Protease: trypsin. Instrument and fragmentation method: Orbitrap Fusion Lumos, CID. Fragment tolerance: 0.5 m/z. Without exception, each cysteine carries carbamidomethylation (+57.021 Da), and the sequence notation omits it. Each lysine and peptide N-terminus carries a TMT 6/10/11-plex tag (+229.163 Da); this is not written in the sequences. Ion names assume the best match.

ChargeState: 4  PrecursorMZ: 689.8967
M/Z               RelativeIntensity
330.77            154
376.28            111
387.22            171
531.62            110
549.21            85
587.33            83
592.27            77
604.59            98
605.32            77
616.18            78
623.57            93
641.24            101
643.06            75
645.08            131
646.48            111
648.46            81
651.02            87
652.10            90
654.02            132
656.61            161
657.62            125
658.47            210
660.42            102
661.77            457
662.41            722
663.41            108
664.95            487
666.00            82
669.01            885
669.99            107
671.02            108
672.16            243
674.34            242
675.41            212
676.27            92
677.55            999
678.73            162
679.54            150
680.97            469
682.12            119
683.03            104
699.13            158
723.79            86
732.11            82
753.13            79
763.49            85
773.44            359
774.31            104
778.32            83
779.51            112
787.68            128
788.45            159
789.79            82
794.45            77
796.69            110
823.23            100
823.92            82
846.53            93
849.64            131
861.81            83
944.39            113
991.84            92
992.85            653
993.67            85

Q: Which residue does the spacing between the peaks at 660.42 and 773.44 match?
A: That is a gap of 113.02, so it matches leucine or isoleucine (L/I) (residue mass 113.08).

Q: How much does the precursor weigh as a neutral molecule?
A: 2755.558 Da, calculated as (m/z − 1.00728) × 4.

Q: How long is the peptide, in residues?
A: Length: 23 residues.

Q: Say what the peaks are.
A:
549.21 → y4
662.41 → y5
992.85 → y18^2+
660.42 → b4
330.77 → b4^2+
773.44 → b5
387.22 → b5^2+
849.64 → b14^2+
991.84 → b17^2+
661.77 → b17^3+
663.41 → y5 isotope
774.31 → b5 isotope

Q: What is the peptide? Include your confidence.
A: VHGHLPPGPRPLPLLGNLLQMDR [98%]

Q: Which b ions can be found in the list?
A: b4, b5, b14 and b17.